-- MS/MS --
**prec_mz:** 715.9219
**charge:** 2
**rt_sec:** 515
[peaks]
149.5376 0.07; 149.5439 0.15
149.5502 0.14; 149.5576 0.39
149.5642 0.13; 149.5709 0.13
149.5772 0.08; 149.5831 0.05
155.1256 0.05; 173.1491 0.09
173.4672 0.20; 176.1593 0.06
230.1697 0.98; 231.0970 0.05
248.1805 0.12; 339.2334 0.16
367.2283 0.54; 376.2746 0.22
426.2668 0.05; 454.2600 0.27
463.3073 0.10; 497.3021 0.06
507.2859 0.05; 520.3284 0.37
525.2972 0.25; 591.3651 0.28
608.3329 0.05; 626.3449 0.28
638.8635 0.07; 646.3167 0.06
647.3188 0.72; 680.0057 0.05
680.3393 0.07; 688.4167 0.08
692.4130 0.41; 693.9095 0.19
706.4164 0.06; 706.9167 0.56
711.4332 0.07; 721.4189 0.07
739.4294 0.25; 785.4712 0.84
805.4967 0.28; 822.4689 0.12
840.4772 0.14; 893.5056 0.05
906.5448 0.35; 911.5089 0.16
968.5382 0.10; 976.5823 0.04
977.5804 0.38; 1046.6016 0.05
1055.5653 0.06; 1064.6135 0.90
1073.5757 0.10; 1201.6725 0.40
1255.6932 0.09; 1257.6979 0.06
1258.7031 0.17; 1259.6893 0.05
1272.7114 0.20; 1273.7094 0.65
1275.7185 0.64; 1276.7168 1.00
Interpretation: [+229.1629]-HSATLTAGSK[+229.1629]
Match probability: 0.99
Runners-up: none
Mods: a TMT 6/10/11-plex tag on the N-terminus and a TMT 6/10/11-plex tag on K10
Error: -0.2 ppm
Backbone bonds with an ion: 9 of 9
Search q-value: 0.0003
From protein: Tryptophan synthase (CTHT_0000630, G0RYU7)
Protein positions: 568-577
Residues the ladder does not order: none
Fragment assignments:
m/z 230.1697: tag ion
m/z 339.2334: a1
m/z 367.2283: b1
m/z 376.2746: y1
m/z 426.2668: a2
m/z 454.2600: b2
m/z 463.3073: y2
m/z 497.3021: a3
m/z 507.2859: b3-H2O
m/z 520.3284: y3
m/z 525.2972: b3
m/z 591.3651: y4
m/z 608.3329: b4-H2O
m/z 626.3449: b4
m/z 692.4130: y5
m/z 706.9167: parent-H2O^2+
m/z 711.4332: a5
m/z 721.4189: b5-H2O
m/z 739.4294: b5
m/z 805.4967: y6
m/z 822.4689: b6-H2O
m/z 840.4772: b6
m/z 893.5056: b7-H2O
m/z 906.5448: y7
m/z 911.5089: b7
m/z 968.5382: b8
m/z 977.5804: y8
m/z 1046.6016: y9-H2O
m/z 1055.5653: b9
m/z 1064.6135: y9

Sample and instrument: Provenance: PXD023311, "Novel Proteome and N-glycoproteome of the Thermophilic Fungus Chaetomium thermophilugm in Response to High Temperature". Biological source: Thermochaetoides thermophila. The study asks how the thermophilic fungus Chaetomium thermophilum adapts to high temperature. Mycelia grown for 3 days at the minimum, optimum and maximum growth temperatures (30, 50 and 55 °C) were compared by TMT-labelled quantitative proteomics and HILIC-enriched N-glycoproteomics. Proteolytic enzyme: trypsin. Which instrument and fragmentation? Q Exactive Plus and HCD.